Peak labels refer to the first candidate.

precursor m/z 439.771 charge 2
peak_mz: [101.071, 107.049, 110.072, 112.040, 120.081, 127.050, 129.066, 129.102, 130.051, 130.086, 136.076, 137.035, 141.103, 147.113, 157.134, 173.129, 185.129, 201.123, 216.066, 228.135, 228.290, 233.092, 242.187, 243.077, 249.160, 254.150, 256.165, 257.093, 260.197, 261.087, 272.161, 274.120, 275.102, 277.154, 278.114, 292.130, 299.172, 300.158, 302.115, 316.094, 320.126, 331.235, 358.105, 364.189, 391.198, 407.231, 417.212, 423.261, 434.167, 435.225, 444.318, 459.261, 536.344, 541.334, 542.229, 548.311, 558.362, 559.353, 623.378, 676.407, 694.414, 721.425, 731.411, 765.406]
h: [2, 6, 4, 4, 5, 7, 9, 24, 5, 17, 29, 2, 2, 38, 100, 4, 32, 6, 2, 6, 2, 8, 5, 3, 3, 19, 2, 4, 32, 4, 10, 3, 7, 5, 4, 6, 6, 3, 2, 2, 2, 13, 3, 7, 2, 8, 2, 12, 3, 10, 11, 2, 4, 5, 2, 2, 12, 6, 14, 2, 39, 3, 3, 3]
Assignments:
ion	m/z
y1 +K	147.11
y2 +L	260.20
y3 +Y	423.26
y4 +L	536.34
y5 +S	623.38
y6 +A	694.41
b2 +AL	185.13
b3 +A	256.17
y1-H2O	129.10
y1-NH3	130.09
y2-H2O	242.19
y6-H2O	676.41
a2	157.13
int(SL-CO)	173.13
int(SL)	201.12
int(LY-CO)	249.16
int(LAS-H2O)	254.15
int(LAS)	272.16
int(LY)	277.15
int(SLY)	364.19
int(ASLY)	435.23
Y immonium	136.08
Proposed peptide: ALASLYLK [confident, 99%]
Molecular formula: C42H71N9O11
Calculated monoisotopic mass: 877.5273 Da
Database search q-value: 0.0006
Order not fixed by the main ion series: A1-L2

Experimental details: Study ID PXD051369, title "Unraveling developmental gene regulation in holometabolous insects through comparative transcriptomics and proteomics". Sample origin: Bombyx mori. Experimental condition: material: whole animal; time: egg, freshly laid (white); stage: egg. Digestion of the proteins employed trypsin. Instrument: Orbitrap Exploris 480; fragmentation: HCD.